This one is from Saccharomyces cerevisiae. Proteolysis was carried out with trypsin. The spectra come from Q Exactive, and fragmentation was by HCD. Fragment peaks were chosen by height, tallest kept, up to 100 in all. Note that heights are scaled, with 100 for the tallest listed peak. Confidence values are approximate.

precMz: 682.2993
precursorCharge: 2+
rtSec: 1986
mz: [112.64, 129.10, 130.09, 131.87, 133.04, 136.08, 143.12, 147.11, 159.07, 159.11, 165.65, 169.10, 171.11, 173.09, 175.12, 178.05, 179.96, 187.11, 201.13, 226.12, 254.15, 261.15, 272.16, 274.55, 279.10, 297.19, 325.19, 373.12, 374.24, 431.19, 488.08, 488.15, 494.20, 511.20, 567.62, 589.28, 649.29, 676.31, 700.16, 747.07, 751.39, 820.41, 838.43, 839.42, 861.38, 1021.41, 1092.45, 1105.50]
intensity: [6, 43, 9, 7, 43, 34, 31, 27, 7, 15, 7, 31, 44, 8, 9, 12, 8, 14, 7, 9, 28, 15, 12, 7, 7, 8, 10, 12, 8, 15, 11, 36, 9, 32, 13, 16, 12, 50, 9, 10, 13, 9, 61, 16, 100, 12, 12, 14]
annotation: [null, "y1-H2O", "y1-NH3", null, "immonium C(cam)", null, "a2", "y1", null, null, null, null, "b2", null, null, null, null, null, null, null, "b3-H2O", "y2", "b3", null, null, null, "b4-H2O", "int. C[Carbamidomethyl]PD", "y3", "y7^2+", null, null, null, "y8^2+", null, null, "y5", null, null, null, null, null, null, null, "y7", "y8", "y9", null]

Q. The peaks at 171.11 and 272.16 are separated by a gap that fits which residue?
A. Between the peaks lies a gap of 101.05, matching threonine (T), for which the residue mass is 101.05.

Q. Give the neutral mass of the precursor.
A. Subtract 1.00728 from the m/z and multiply the result by 2: 1362.584 Da.

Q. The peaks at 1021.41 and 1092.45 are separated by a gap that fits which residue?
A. The two peaks differ by 71.04; this matches alanine (A), residue mass 71.04.

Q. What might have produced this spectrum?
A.
#1 VATAC[Carbamidomethyl]PDC[Carbamidomethyl]DINK | 0.99

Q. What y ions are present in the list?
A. y1, y2, y3, y5, y7, y8 and y9.

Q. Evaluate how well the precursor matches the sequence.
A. Expected m/z 682.3027; deviation -4.9 ppm.

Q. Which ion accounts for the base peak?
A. The peak at m/z 861.38 is the ion y7, which here means the last 7 residues (PDCDINK), charge 1+.